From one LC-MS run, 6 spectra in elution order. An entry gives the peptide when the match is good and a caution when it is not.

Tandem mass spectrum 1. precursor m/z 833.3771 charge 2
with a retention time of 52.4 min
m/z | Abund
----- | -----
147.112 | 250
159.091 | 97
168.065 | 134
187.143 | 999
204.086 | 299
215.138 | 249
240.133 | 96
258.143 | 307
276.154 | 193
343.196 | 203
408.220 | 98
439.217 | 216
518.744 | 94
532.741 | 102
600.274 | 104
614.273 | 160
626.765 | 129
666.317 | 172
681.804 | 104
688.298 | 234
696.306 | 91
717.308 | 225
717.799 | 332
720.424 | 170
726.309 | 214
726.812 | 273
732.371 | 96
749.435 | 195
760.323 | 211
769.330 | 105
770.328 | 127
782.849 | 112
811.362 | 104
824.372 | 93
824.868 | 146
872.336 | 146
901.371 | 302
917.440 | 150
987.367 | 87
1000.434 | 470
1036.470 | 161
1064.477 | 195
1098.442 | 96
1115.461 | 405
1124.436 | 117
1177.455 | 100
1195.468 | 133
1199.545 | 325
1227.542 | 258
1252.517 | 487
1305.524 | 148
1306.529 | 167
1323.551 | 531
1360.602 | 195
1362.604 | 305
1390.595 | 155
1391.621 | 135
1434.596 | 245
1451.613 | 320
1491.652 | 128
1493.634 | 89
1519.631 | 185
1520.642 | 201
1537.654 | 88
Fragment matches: no ion series assigned
Hits: none found

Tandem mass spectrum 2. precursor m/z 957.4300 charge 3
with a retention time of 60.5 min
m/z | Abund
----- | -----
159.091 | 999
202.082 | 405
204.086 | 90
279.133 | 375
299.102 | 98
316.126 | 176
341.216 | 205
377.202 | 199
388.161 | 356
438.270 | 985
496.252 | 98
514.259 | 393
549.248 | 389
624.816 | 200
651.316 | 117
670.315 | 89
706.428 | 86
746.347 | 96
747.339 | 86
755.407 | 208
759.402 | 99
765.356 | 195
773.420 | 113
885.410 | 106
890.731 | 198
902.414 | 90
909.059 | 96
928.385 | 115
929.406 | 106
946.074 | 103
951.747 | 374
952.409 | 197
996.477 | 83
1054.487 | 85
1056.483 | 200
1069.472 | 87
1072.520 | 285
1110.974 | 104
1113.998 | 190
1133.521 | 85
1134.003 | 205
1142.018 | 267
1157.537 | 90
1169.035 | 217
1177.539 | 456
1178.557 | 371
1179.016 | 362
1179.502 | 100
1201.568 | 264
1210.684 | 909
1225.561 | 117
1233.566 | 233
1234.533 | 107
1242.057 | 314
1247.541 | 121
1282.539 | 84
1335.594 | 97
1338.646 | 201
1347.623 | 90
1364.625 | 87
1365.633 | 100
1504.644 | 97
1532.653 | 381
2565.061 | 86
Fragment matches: no ion series assigned
Hits: unidentified

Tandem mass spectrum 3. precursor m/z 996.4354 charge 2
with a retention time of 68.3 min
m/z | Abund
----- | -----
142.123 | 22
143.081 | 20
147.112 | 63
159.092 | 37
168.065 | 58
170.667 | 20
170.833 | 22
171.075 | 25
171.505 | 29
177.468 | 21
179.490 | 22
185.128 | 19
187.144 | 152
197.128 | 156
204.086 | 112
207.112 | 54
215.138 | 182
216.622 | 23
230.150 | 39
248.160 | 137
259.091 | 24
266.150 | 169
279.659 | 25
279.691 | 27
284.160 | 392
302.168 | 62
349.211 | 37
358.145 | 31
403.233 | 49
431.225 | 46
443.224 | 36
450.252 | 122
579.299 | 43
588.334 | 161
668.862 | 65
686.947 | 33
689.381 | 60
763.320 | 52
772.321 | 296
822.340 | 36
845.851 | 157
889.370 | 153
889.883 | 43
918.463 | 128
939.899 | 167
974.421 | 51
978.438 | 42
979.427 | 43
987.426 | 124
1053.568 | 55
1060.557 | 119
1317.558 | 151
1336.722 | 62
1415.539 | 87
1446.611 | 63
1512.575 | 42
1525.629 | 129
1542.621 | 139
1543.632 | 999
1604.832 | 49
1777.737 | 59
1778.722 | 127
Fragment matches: 147.112 -> y1 +K | 248.160 -> y2 +T | 349.211 -> y3 +T | 450.252 -> y4 +T | 579.299 -> y5 +E | 1317.558 -> y11 | 1446.611 -> y12 +E | 1543.632 -> y13 +P | 772.321 -> y13 2+ | 845.851 -> y14 2+ +F | 1777.737 -> y15 +S | 889.370 -> y15 2+ | 939.899 -> y16 2+ +T | 215.138 -> b2 +IT | 302.168 -> b3 +S | 1542.621 -> b13 | 230.150 -> y2-H2O | 1525.629 -> y13-H2O | 763.320 -> y13-H2O 2+ | 197.128 -> b2-H2O | 284.160 -> b3-H2O | 431.225 -> b4-H2O | 187.144 -> a2 | 987.426 -> precursor-H2O 2+
Hits:
1) ITSFPESESYSYETTTK and a sodium ion in place of a proton (+21.982 Da), position not fixed by the fragments	strong

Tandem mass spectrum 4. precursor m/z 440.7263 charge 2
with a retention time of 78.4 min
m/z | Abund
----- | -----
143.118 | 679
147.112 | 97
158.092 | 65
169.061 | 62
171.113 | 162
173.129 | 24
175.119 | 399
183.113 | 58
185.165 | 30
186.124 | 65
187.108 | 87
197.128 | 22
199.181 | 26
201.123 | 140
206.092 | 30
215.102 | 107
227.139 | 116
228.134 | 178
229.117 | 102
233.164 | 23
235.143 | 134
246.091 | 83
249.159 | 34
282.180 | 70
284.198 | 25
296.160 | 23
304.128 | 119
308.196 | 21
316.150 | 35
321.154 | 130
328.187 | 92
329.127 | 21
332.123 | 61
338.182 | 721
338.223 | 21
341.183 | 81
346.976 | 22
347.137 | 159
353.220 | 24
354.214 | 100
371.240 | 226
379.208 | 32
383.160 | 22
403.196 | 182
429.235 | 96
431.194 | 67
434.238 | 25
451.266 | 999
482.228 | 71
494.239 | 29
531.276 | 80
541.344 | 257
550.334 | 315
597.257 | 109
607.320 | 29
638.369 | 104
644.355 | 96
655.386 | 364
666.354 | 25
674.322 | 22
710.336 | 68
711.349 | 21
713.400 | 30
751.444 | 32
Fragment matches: 147.112 -> y1 +K | 383.160 -> y3 +TC(diox) | 482.228 -> y4 +V | 597.257 -> y5 +D | 710.336 -> y6 +L | 171.113 -> b2 +GL | 284.198 -> b3 +L | 143.118 -> a2
Hits:
1) GLLDVTC(diox)K	moderate

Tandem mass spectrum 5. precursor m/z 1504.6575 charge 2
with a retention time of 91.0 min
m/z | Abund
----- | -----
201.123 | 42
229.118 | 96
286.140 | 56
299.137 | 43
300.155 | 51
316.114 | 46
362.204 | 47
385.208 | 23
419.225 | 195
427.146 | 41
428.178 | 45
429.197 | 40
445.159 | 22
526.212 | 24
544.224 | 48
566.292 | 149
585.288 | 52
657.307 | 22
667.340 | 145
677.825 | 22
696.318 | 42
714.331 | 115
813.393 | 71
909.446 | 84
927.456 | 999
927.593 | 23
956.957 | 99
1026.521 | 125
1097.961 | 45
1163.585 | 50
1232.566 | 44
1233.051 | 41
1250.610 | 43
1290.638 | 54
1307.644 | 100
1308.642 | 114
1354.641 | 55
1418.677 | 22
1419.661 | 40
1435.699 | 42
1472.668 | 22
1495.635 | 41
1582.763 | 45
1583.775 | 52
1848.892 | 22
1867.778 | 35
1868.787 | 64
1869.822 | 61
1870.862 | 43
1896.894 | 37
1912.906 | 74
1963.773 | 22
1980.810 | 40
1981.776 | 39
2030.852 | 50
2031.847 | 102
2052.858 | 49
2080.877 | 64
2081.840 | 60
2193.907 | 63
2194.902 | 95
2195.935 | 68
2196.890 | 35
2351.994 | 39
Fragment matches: 362.204 -> y4 | 419.225 -> y5 +G | 566.292 -> y6 +F | 667.340 -> y7 +T | 927.456 -> y9 +PY | 229.118 -> b2 +VE | 300.155 -> b3 +A | 429.197 -> b4 +E | 544.224 -> b5 +D | 2080.877 -> b17 | 909.446 -> y9-H2O | 526.212 -> b5-H2O | 201.123 -> a2 | 2052.858 -> a17 | 1495.635 -> precursor-NH3 2+ | 316.114 -> internal-AED | 445.159 -> internal-EAED
Hits:
1) VEAEDVGVYYCM(ox)QQ(deam)REYPYTFGGGTK with an M+1 precursor	weak
2) VEAEDVGVYYCM(ox)Q(deam)QREYPYTFGGGTK with an M+1 precursor	weak

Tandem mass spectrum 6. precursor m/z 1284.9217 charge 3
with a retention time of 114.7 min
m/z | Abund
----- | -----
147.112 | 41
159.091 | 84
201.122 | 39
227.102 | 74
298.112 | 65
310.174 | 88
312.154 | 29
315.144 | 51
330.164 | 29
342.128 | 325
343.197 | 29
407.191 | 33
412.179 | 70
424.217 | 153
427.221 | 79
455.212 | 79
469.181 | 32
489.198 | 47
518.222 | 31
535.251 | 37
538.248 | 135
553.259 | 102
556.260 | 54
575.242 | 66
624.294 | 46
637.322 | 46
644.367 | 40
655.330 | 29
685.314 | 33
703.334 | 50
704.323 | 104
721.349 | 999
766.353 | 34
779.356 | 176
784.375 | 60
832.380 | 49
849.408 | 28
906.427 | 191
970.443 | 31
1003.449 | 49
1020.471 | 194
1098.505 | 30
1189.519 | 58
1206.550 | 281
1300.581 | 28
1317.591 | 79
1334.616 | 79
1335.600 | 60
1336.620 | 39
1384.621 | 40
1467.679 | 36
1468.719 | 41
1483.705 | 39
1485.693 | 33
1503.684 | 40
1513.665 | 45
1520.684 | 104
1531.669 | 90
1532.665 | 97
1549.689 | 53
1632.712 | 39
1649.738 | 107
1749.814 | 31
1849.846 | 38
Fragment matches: 147.112 -> y1 +K | 310.174 -> y2 +Y | 424.217 -> y3 +N | 553.259 -> y4 +E | 624.294 -> y5 +A | 721.349 -> y6 +P | 849.408 -> y7 +Q | 906.427 -> y8 +G | 1020.471 -> y9 +N | 1206.550 -> y10 +W | 1334.616 -> y11 +Q | 1520.684 -> y12 +W | 1649.738 -> y13 +E | 1849.846 -> y15 +TV | 343.197 -> b3 +DKV | 779.356 -> b7 | 1549.689 -> b13 | 407.191 -> y3-NH3 | 535.251 -> y4-H2O | 703.334 -> y6-H2O | 704.323 -> y6-NH3 | 832.380 -> y7-NH3 | 1003.449 -> y9-NH3 | 1189.519 -> y10-NH3 | 1317.591 -> y11-NH3 | 1632.712 -> y13-NH3 | 227.102 -> b2-NH3 | 1384.621 -> b12-H2O | 1485.693 -> b13-CH4SO | 1531.669 -> b13-H2O | 1532.665 -> b13-NH3 | 201.122 -> internal-SL | 312.154 -> internal-ITD-H2O | 315.144 -> internal-WQ | 330.164 -> internal-ITD | 342.128 -> internal-PED | 412.179 -> internal-PAEN | 455.212 -> internal-PEDI | 489.198 -> internal-FPED | 556.260 -> internal-PEDIT | 575.242 -> internal-PAENY | 655.330 -> internal-PEDITV | 159.091 -> imm. W
Hits:
1) DKVSLTC(diox)M(ox)ITDFFPEDITVEWQWNGQPAENYK	strong
Formula: C172H250N40O57S2; Cleavages seen: 17 of 31

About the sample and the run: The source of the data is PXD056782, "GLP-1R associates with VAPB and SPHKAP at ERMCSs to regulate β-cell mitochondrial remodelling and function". Species sampled: Rattus norvegicus. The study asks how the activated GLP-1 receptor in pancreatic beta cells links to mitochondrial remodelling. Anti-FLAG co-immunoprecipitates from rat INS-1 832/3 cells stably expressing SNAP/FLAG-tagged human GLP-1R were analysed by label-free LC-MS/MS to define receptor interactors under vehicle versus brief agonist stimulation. The sample: material: beta cell line (insulinoma cells); extract: anti-FLAG co-immunoprecipitate, on-bead tryptic digest. Cleaved with trypsin. Spectra were recorded on Q Exactive using HCD fragmentation.